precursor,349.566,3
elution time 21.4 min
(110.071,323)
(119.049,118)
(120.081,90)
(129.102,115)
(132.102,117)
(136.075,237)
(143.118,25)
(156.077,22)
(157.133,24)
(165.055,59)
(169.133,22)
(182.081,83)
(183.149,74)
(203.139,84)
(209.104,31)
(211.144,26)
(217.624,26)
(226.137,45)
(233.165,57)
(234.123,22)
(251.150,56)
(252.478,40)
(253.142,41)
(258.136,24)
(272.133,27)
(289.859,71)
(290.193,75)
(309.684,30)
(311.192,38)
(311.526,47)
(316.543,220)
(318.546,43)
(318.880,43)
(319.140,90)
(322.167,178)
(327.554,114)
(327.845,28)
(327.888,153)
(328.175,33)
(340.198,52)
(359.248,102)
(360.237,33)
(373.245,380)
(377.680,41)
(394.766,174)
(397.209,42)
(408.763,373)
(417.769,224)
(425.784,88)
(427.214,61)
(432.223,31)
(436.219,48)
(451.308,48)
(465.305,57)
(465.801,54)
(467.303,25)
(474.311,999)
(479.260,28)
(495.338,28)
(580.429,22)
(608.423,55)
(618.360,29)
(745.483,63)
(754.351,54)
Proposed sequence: VPIRKIHAL (very strong, 99%)
Modifications: none
Share of listed intensity explained: 35%
Bond coverage: 5 of 8
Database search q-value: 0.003
Source protein: Nardilysin (NRDC, O43847)
Position in protein: 432-440
Organism: Homo sapiens
Precursor neutral mass: 1045.676 Da
Order not shown by the fragments: I3-I6
Fragment assignments:
imm(H) 110.07
y1 132.10
a2 169.13
y2 203.14
y8+++ 316.54
y3 340.20
y7++ 425.78
y8-NH3++ 465.80
y8++ 474.31
internal PIRK 495.34
internal PIRKI 608.42
internal PIRKIH 745.48

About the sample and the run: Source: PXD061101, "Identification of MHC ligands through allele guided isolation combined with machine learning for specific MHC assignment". The sample comes from Homo sapiens. Recorded for this sample: strain: LP-1; material: cell line MHC class I immunopeptides; extract: sequential acetonitrile elution (mix). The experiment did not involve protease digestion of the sample. The fragmentation method was HCD, and the measurements were made on Q Exactive.